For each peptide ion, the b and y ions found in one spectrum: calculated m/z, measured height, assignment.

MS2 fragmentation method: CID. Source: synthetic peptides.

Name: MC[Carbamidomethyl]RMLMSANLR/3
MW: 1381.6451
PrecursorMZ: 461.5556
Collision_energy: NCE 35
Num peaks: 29
175.1190 3 y1
201.6266 1 y3^2
224.5934 1 b3^2
237.1452 1 y4^2
280.6612 10 y5^2
288.2030 3 y2
290.1136 3 b4^2
292.0784 2 b2
346.1814 28 y6^2
346.6557 28 b5^2
402.2459 19 y3
412.1759 29 b6^2
448.1795 4 b3
455.6919 100 b7^2
468.2437 1 y8^2
473.2831 21 y4
491.2105 4 b8^2
546.2943 13 y9^2
548.2319 2 b9^2
560.3151 76 y5
579.2200 9 b4
604.7740 1 b10^2
626.3096 51 y10^2
691.3556 26 y6
692.3041 35 b5
804.4396 2 y7
823.3445 8 b6
910.3766 1 b7
935.4801 1 y8

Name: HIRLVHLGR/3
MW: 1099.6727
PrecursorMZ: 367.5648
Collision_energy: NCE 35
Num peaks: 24
126.0788 1 b2^2
173.1159 1 y3^2
175.1190 7 y1
204.1293 6 b3^2
232.1404 15 y2
241.6453 23 y4^2
251.1503 9 b2
260.6714 5 b4^2
291.1795 1 y5^2
310.2056 14 b5^2
345.2245 45 y3
347.7216 10 y6^2
378.7350 27 b6^2
407.2514 2 b3
425.7721 30 y7^2
435.2770 7 b7^2
463.7878 6 b8^2
482.2834 100 y4
482.3141 100 y8^2
520.3354 3 b4
581.3518 3 y5
619.4039 17 b5
694.4359 3 y6
756.4628 2 b6

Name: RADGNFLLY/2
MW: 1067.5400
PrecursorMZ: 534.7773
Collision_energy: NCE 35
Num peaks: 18
182.0812 19 y1
200.6006 1 b4^2
228.1455 1 b2
295.1652 18 y2
331.1562 1 b6^2
343.1725 1 b3
387.6983 20 b7^2
400.1939 1 b4
408.2493 4 y3
444.2403 100 b8^2
514.2368 1 b5
555.3177 1 y4
661.3052 7 b6
669.3607 1 y5
726.3821 1 y6
774.3893 48 b7
841.4091 1 y7
887.4734 70 b8

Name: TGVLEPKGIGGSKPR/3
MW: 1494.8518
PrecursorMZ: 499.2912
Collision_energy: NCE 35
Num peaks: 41
159.0764 3 b2
175.1190 2 y1
244.1530 1 y4^2
258.1448 10 b3
272.1717 5 y2
272.6637 5 y5^2
301.1745 5 y6^2
357.7165 1 y7^2
363.2133 1 b7^2
371.2289 4 b4
386.2272 4 y8^2
391.7240 1 b8^2
400.2667 2 y3
448.2660 2 b9^2
450.2747 7 y9^2
476.7767 3 b10^2
487.2987 14 y4
498.8011 1 y10^2
500.2715 1 b5
505.2875 1 b11^2
544.3202 3 y5
563.3224 17 y11^2
597.3243 1 b6
601.3416 12 y6
612.8510 2 b13^2
619.8644 100 y12^2
661.3774 2 b14^2
669.3986 18 y13^2
697.9094 11 y14^2
714.4257 2 y7
725.4192 1 b7
771.4471 12 y8
782.4407 1 b8
895.5247 1 b9
899.5421 1 y9
952.5462 1 b10
996.5949 1 y10
1009.5677 1 b11
1096.5997 1 b12
1125.6375 1 y11
1238.7216 1 y12

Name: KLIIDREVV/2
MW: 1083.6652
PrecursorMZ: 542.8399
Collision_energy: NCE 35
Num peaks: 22
217.1547 1 y2
242.1863 8 b2
251.6528 1 y4^2
292.1943 1 b5^2
346.1973 1 y3
355.2704 13 b3
365.7083 1 y6^2
370.2449 1 b6^2
422.2504 1 y7^2
434.7662 11 b7^2
468.3544 11 b4
478.7924 1 y8^2
484.3004 100 b8^2
502.2984 19 y4
583.3813 11 b5
617.3253 27 y5
730.4094 50 y6
739.4825 2 b6
843.4935 86 y7
868.5251 4 b7
956.5775 59 y8
967.5935 4 b8

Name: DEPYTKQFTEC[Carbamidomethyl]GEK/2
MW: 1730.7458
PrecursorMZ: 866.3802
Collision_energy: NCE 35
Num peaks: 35
245.0768 1 b2
276.1554 1 y2
333.1768 1 y3
342.1296 1 b3
431.7007 1 b7^2
435.6867 1 y7^2
493.2075 6 y4
499.7160 1 y8^2
505.1929 1 b4
505.2349 1 b8^2
555.7587 1 b9^2
563.7635 1 y9^2
606.2406 3 b5
614.2874 2 y10^2
620.2800 1 b10^2
622.2501 2 y5
695.8190 3 y11^2
700.2953 1 b11^2
723.2978 7 y6
734.3356 2 b6
744.3454 100 y12^2
793.3274 1 b13^2
808.8667 32 y13^2
870.3662 3 y7
998.4247 12 y8
1009.4625 2 b8
1110.5103 1 b9
1126.5198 7 y9
1227.5674 8 y10
1239.5529 2 b10
1390.6307 1 y11
1399.5835 1 b11
1456.6050 1 b12
1487.6835 2 y12
1585.6475 2 b13

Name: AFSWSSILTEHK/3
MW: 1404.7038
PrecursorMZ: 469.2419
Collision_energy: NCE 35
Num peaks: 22
147.1128 1 y1
207.1108 1 y3^2
219.1128 12 b2
257.6346 1 y4^2
284.1717 1 y2
306.1448 1 b3
314.1767 1 y5^2
413.2143 1 y3
414.2347 1 y7^2
457.7507 5 y8^2
492.2242 1 b4
514.2620 1 y4
550.7904 6 y9^2
579.2562 1 b5
594.3064 100 y10^2
627.3461 1 y5
667.8406 5 y11^2
740.4301 1 y6
779.3723 1 b7
914.4942 1 y8
1100.5735 1 y9
1122.5466 1 b10

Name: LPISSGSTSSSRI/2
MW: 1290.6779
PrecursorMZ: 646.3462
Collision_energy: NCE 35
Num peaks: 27
211.1441 5 b2
288.2030 1 y2
324.2282 4 b3
369.1931 1 y7^2
375.2350 2 y3
411.2602 5 b4
441.2198 1 y9^2
462.2671 6 y4
484.7358 1 y10^2
498.2922 3 b5
541.2778 7 y11^2
549.2991 6 y5
555.3137 2 b6
580.7990 22 b12^2
589.8042 100 y12^2
650.3468 1 y6
737.3788 6 y7
743.3934 1 b8
794.4003 23 y8
830.4254 1 b9
881.4323 29 y9
917.4575 1 b10
968.4644 46 y10
1004.4895 1 b11
1081.5483 19 y11
1160.5906 1 b12
1178.6012 2 y12

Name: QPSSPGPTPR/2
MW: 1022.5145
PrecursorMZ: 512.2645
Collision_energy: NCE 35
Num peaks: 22
175.1190 2 y1
226.1186 1 b2
264.1505 1 y5^2
272.1717 18 y2
312.6768 21 y6^2
313.1506 21 b3
356.1928 7 y7^2
373.2194 1 y3
399.7089 5 y8^2
400.1827 5 b4
448.2352 1 y9^2
470.2722 9 y4
497.2354 1 b5
527.2936 8 y5
554.2569 1 b6
624.3464 100 y6
651.3097 1 b7
711.3784 1 y7
752.3574 1 b8
798.4105 3 y8
849.4101 1 b9
895.4632 1 y9

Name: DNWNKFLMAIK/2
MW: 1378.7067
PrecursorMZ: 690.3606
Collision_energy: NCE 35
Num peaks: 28
230.0771 2 b2
260.1969 6 y2
288.1829 1 y5^2
331.2340 9 y3
361.7171 1 y6^2
403.1850 1 b6^2
416.1565 4 b3
459.7271 1 b7^2
462.2745 12 y4
482.7860 2 y8^2
525.2473 2 b8^2
530.1994 4 b4
560.7659 4 b9^2
575.3585 34 y5
575.8257 34 y9^2
617.3079 1 b10^2
632.8472 100 y10^2
658.2944 3 b5
722.4269 35 y6
805.3628 5 b6
850.5219 18 y7
918.4468 9 b7
964.5648 29 y8
1049.4873 8 b8
1120.5244 21 b9
1150.6442 6 y9
1233.6085 14 b10
1264.6871 1 y10